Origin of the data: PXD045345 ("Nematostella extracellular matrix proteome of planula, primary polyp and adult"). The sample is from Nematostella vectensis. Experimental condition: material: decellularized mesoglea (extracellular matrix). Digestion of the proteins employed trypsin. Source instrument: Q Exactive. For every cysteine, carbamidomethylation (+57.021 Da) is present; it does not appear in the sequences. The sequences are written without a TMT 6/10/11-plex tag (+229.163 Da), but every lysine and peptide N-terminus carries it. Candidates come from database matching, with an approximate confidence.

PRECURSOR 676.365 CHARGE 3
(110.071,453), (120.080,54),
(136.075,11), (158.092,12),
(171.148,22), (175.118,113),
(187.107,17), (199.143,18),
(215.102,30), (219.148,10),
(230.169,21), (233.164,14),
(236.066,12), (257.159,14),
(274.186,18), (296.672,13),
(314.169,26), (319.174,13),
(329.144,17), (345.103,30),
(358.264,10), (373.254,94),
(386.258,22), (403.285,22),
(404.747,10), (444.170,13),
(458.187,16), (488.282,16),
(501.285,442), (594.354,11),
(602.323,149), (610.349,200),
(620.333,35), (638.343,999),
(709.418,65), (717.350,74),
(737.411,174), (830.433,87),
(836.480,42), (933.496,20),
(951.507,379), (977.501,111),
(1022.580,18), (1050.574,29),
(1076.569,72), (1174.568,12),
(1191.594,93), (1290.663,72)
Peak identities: 175.118 y1 +R, 274.186 y2 +V, 373.254 y3 +V, 488.282 y4 +D, 602.323 y5 +N, 717.350 y6 +D, 830.433 y7 +L, 977.501 y8 +F, 1076.569 y9 +V, 1191.594 y10 +D, 1290.663 y11 +V, 386.258 b2 +GV, 501.285 b3 +D, 638.343 b4 +H, 737.411 b5 +V, 836.480 b6 +V, 951.507 b7 +D, 1050.574 b8 +V, 158.092 y1-NH3, 257.159 y2-NH3, 1174.568 y10-NH3, 620.333 b4-H2O, 933.496 b7-H2O, 358.264 a2, 610.349 a4, 709.418 a5, 1022.580 a8, 171.148 VV-CO internal, 187.107 VD-CO internal, 199.143 VV internal, 215.102 VD internal, 314.169 VVD internal, 329.144 NDV internal, 345.103 DND internal, 444.170 DNDV internal, 458.187 LDND internal, 110.071 imm(H), 120.080 imm(F), 230.169 intact tag
Putative peptide: GVDHVVDVFLDNDVVR
Chance of being right: 99%
Molecular formula: C87[13C]4H144N23[15N]O28; Calculated mass: 2026.0686 Da; Matched intensity: 97%; Bond coverage: 14 of 15; Protein: Uncharacterized protein (NEMVEDRAFT_v1g181820, A7RTR9); Location: 373-388; Taxon: Nematostella vectensis